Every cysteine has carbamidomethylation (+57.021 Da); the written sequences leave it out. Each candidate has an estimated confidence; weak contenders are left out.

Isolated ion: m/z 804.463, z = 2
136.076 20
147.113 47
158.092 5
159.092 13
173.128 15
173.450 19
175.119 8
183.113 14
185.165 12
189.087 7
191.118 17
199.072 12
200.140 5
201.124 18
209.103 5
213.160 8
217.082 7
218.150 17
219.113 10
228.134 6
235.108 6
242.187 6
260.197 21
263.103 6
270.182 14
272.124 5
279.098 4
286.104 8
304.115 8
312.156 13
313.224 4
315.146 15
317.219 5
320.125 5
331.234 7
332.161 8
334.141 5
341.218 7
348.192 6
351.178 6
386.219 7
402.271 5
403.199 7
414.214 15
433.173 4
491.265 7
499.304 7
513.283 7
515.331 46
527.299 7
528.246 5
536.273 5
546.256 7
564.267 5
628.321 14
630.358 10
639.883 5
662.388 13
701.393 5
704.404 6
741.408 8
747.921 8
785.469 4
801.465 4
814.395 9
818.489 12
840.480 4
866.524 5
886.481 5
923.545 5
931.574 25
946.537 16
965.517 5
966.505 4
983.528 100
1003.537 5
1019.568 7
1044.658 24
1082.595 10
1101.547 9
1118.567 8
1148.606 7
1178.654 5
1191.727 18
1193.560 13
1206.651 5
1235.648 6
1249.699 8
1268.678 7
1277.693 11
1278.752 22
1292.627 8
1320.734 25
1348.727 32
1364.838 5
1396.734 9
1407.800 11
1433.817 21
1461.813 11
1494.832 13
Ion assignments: 147.113: y1; 260.197: y2; 331.234: y3; 402.271: y4; 662.388: y6; 818.489: y7; 931.574: y8; 1044.658: y9; 1191.727: y10; 1278.752: y11; 639.883: y11++; 1407.800: y12; 704.404: y12++; 1494.832: y13; 747.921: y13++; 201.124: b2; 564.267: b5; 946.537: b8; 1206.651: b10; 1277.693: b11; 1348.727: b12; 1461.813: b13; 242.187: y2-H2O; 313.224: y3-H2O; 801.465: y7-NH3; 183.113: b2-H2O; 312.156: b3-H2O; 546.256: b5-H2O; 173.128: a2; 536.273: a5; 1178.654: a10; 1249.699: a11; 1320.734: a12; 1433.817: a13; 286.104: internal SES-H2O; 304.115: internal SES; 332.161: internal PYA; 348.192: internal SFI; 403.199: internal PYAA; 136.076: immonium Y
Possible identities:
#1 LSESFILRPYAALK 99%
PTMs: none
Chemical formula: C76H122N18O20
Calculated mass: 1606.9083 Da
Explained intensity: 46%
Cleavages seen: 12 of 13
Species: Fusobacterium nucleatum
Measured neutral mass: 1606.911 Da
Looks chimeric with: AFDGVDYVIHAAAMK/2 at m/z 804.40, with 219.113: b2; 334.141: b3; 491.265: y5; 628.321: y6; 741.408: y7; 840.480: y8; 1003.537: y9; 1118.567: y10

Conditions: Organism: Fusobacterium nucleatum subsp. nucleatum ATCC 23726. Sample details: strain: ATCC 23726; material: cells; genome: NZ_CP028109.1. Proteins were digested with trypsin. MS instrument: Orbitrap Fusion | fragmentation: HCD.